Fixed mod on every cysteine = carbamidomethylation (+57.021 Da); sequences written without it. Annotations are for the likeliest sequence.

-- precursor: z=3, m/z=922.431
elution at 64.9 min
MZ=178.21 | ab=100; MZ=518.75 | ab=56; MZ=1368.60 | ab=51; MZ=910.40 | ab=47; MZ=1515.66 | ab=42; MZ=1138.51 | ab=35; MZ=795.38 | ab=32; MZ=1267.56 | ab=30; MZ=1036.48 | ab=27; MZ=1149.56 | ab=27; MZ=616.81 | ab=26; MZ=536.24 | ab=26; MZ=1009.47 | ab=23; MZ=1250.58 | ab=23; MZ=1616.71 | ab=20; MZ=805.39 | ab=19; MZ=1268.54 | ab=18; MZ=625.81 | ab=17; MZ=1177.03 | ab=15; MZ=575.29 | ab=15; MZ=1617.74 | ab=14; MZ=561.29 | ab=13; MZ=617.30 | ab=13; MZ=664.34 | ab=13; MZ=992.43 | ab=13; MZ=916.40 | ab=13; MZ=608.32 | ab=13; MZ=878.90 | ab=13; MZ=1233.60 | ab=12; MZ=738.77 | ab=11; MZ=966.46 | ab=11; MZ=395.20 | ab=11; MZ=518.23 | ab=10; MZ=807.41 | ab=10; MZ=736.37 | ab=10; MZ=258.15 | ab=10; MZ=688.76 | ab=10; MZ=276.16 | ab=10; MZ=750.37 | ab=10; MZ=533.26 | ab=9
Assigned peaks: 276.16: y(2), 536.24: y(4), 664.34: y(5), 795.38: y(6), 910.40: y(7), 1009.47: y(8), 1138.51: y(9), 1267.56: y(10), 1368.60: y(11), 1515.66: y(12), 1616.71: y(13), 608.32: b(6), 736.37: b(8), 807.41: b(9), 1036.48: b(11), 518.75: b(11)++, 1149.56: b(12), 575.29: b(12)++, 625.81: b(13)++, 878.90: b(17)++, 518.23: y(4)-H2O, 992.43: y(8)-NH3, 395.20: b(9)-H2O++, 1233.60: b(13)-NH3, 616.81: b(13)-H2O++, 617.30: b(13)-NH3++, 805.39: b(16)-H2O++, 258.15: a(3)
What it could be:
1. ADVKGHGAANDLTFTEEVDMKEMEK | 99%
Mods: none
Molecular formula: C116H185N31O43S2
Explained intensity: 72%
Observed mass: 2764.271 Da
Order taken from the database: A1-H6, G7-A8, N10-D11, E22-M23, E24-K25

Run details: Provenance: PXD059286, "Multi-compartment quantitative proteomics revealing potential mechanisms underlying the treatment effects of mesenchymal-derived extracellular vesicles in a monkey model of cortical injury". Sampled organism(s): Macaca mulatta. Recorded for this sample: material: depleted plasma; health: cortical injury of primary motor cortex; time: 14 days after injury (before second infusion). Peptides were generated by digestion with trypsin. Instrument: Orbitrap Fusion Lumos; fragmentation: HCD.